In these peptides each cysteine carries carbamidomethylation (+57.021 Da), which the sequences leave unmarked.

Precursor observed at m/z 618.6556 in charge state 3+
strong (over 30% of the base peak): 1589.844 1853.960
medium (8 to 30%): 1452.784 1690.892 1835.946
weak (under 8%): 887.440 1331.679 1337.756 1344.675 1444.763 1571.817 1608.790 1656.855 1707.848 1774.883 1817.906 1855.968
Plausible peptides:
* YTHDTIRPLSFYGGVK (prob. 0.99)
Mods: none; Molecular formula: C86H128N22O24; Calculated monoisotopic mass: 1852.9472 Da; Error: -1.2 ppm; Explained intensity: 89%; Cleavages seen: 8 of 15; Neutral mass: 1852.945 Da; Residues whose order the peaks leave open: T5-R7, P8-F11, Y12-G14
Identified fragments: 887.440 = b7, 1331.679 = b11, 1337.756 = y12, 1452.784 = y13, 1589.844 = y14, 1608.790 = b14, 1690.892 = y15, 1707.848 = b15, 1853.960 = parent

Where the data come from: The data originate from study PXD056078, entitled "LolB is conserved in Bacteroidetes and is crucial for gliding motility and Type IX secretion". The sample under study is from Flavobacterium johnsoniae. Protease: trypsin. These spectra were measured on timsTOF Pro.